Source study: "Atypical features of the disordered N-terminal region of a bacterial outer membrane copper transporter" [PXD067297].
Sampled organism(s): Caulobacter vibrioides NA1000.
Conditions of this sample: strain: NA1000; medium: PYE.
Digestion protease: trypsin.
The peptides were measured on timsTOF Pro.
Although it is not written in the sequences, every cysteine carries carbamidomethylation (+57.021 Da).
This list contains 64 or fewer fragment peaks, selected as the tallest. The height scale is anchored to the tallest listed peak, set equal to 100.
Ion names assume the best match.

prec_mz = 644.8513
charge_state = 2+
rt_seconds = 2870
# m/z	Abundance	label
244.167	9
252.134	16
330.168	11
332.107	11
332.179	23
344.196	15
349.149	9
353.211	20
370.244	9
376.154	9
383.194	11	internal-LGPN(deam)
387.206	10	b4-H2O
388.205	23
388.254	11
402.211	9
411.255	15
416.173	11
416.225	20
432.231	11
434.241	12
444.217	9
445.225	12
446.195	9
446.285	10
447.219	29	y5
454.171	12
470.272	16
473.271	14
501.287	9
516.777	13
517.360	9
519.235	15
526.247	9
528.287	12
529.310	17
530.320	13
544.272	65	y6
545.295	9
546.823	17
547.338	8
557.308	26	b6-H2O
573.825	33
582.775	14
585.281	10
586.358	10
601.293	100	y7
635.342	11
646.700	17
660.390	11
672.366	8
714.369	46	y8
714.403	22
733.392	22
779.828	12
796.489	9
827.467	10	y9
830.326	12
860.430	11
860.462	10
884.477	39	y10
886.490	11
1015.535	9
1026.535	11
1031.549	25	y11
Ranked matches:
- GSIFGLLGPN(deam)GAGK [90%]
Precursor mass error: +4.5 ppm; Cleavages seen: 7 of 13; Source protein: ABC transporter ATP-binding protein (CCNA_00188, A0A0H3C4N4); Location: 39-52; Residues whose order the peaks leave open: G1-I3, N10-K14